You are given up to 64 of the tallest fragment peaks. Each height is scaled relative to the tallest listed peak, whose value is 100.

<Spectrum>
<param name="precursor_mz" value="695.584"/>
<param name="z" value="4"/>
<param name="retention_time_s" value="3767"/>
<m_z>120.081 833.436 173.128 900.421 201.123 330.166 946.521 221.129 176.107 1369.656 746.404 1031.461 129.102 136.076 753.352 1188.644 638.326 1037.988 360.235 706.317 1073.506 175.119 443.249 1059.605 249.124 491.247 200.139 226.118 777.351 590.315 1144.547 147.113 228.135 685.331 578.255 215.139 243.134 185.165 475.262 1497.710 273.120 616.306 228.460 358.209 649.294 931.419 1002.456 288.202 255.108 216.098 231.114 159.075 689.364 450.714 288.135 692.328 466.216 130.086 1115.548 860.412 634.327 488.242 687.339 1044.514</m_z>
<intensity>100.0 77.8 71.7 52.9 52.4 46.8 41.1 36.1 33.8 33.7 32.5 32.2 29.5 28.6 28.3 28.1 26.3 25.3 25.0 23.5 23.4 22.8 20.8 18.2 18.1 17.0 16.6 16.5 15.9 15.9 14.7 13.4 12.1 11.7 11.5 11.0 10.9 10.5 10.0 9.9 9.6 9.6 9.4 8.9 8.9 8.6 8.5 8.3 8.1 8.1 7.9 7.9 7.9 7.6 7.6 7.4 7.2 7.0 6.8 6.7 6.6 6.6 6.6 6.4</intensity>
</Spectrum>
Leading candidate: FTGTNIAPDEHVQPQLMFDYDGKR, very high, 99%
Modifications: none; Elemental formula: C123H183N33O39S; Bonds covered: 13 of 23; Species: Homo sapiens; Order not shown by the fragments: F1-T2, G3-I6, P8-V12, P14-Q15, G22-K23
Annotation: 175.119 y1+ | 360.235 y3+ | 475.262 y4+ | 638.326 y5+ | 753.352 y6+ | 900.421 y7+ | 450.714 y7++ | 1031.461 y8+ | 1144.547 y9+ | 1369.656 y11+ | 685.331 y11++ | 1497.710 y12+ | 1037.988 y17++ | 692.328 y17+++ | 1073.506 y18++ | 249.124 b2+ | 231.114 b2-H2O+ | 288.135 b3-H2O+ | 616.306 b6-H2O+ | 687.339 b7-H2O+ | 221.129 a2+ | 159.075 TG internal | 200.139 NI-CO internal | 216.098 TN internal | 226.118 QP internal | 228.135 NI internal | 255.108 GTN-H2O internal | 273.120 GTN internal | 578.255 PDEHV internal | 706.317 PDEHVQ internal | 120.081 imm(F) | 136.076 imm(Y)
Apparently also in the isolation window: TVELLSGVVDQTK (2+), giving 147.113 y1+ | 201.123 b2+ | 330.166 b3+ | 443.249 b4+ | 491.247 y4+ | 590.315 y5+ | 746.404 y7+ | 833.436 y8+ | 946.521 y9+ | 1059.605 y10+ | 1188.644 y11+

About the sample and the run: In terms of species, the sample is from Homo sapiens. Experimental condition: strain: HEK-293T; material: nuclear extract; extract: mNeonGreen-Trap immunoprecipitation. The proteins had been digested by trypsin. MS2 spectra: HCD, acquired on Orbitrap Exploris 480.